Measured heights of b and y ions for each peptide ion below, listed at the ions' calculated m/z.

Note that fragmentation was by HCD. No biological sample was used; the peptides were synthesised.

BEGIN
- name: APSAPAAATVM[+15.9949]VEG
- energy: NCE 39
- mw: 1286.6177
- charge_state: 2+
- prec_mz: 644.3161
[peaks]
169.097 = 1.00 = b2
205.082 = 0.43 = y2
256.129 = 0.70 = b3
304.150 = 0.19 = y3
327.166 = 0.51 = b4
424.219 = 0.30 = b5
495.256 = 0.57 = b6
566.293 = 0.76 = b7
637.330 = 0.59 = b8
738.378 = 0.76 = b9
837.446 = 0.43 = b10
984.482 = 0.27 = b11
END

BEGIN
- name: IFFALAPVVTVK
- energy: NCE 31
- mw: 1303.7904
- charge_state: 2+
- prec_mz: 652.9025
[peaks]
147.113 = 0.12 = y1
246.181 = 0.03 = y2
261.160 = 1.00 = b2
321.713 = 0.04 = y6++
347.229 = 0.13 = y3
408.228 = 0.34 = b3
446.297 = 0.11 = y4
479.265 = 0.22 = b4
592.349 = 0.03 = b5
642.419 = 0.94 = y6
663.386 = 0.04 = b6
713.456 = 0.86 = y7
826.540 = 0.71 = y8
897.577 = 0.63 = y9
1044.645 = 0.94 = y10
1191.714 = 0.07 = y11
END

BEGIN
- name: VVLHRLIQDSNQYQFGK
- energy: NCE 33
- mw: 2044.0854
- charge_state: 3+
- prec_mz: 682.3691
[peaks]
147.113 = 0.23 = y1
199.144 = 0.57 = b2
204.134 = 0.38 = y2
303.198 = 0.03 = b5++
351.203 = 0.50 = y3
359.740 = 0.15 = b6++
416.282 = 0.03 = b7++
449.287 = 0.02 = b4
479.261 = 0.18 = y4
480.311 = 0.09 = b8++
537.825 = 0.14 = b9++
581.341 = 0.03 = b10++
605.388 = 0.10 = b5
638.362 = 0.14 = b11++
642.325 = 0.28 = y5
664.318 = 0.03 = y11++
702.391 = 0.21 = b12++
718.472 = 0.09 = b6
770.383 = 0.08 = y6
783.923 = 0.03 = b13++
798.910 = 0.17 = y13++
831.556 = 0.12 = b7
867.440 = 0.47 = y14++
884.426 = 0.10 = y7
923.982 = 1.00 = y15++
959.615 = 0.06 = b8
971.458 = 0.21 = y8
973.516 = 0.25 = y16++
1074.642 = 0.04 = b9
1086.485 = 0.16 = y9
1214.544 = 0.08 = y10
1275.717 = 0.03 = b11
END

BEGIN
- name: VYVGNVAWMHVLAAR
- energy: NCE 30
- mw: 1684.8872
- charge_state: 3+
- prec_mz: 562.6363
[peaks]
175.119 = 0.08 = y1
246.156 = 0.06 = y2
263.139 = 0.92 = b2
317.193 = 0.13 = y3
333.706 = 0.08 = y6++
362.207 = 0.04 = b3
399.226 = 0.05 = y7++
419.229 = 0.01 = b4
430.277 = 0.21 = y4
492.266 = 0.14 = y8++
527.784 = 0.38 = y9++
529.346 = 0.18 = y5
533.272 = 0.03 = b5
577.319 = 0.17 = y10++
634.340 = 0.15 = y11++
662.851 = 0.94 = y12++
666.405 = 0.52 = y6
712.385 = 1.00 = y13++
793.917 = 0.20 = y14++
797.445 = 0.53 = y7
983.524 = 0.58 = y8
1054.562 = 0.54 = y9
1153.630 = 0.06 = y10
1324.694 = 0.05 = y12
END